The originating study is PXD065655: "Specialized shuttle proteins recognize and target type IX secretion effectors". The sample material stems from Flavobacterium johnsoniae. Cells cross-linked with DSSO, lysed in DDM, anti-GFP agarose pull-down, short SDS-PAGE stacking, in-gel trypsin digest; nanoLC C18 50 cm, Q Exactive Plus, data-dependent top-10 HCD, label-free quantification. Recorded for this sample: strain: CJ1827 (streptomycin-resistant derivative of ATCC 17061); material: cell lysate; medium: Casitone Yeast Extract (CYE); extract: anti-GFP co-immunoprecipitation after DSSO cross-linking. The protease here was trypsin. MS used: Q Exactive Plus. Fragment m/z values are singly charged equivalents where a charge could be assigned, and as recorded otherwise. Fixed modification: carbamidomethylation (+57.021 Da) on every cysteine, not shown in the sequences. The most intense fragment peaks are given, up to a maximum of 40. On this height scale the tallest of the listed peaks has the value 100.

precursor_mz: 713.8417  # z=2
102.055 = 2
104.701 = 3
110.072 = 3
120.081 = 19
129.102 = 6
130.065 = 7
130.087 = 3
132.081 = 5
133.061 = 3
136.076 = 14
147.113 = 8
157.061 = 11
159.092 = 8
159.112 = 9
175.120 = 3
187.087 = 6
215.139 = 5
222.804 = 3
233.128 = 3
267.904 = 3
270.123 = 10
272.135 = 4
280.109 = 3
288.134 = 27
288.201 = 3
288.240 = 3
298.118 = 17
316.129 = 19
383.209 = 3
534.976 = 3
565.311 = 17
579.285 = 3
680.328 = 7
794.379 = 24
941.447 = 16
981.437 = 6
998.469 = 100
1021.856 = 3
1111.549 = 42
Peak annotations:
ion	m/z
y1	175.120
y2	288.201
y4	565.311
y5	680.328
y6	794.379
y7	941.447
y8	998.469
y9	1111.549
b2	316.129
y8-NH3	981.437
b2-H2O	298.118
a1	102.055
a2	288.134
imm(F)	120.081
imm(Y)	136.076
imm(W)	159.092
Top candidate: EWIGFNDYNLR (firm)
Formula: C66H91N17O19 | Theoretical neutral mass: 1425.6677 Da | Mass error: +0.8 ppm | Intensity explained: 75% | From protein: Aminopeptidase N (SAMN05444388_11055, A0A1M5SNZ2) | Organism: Flavobacterium johnsoniae | Measured neutral mass: 1425.669 Da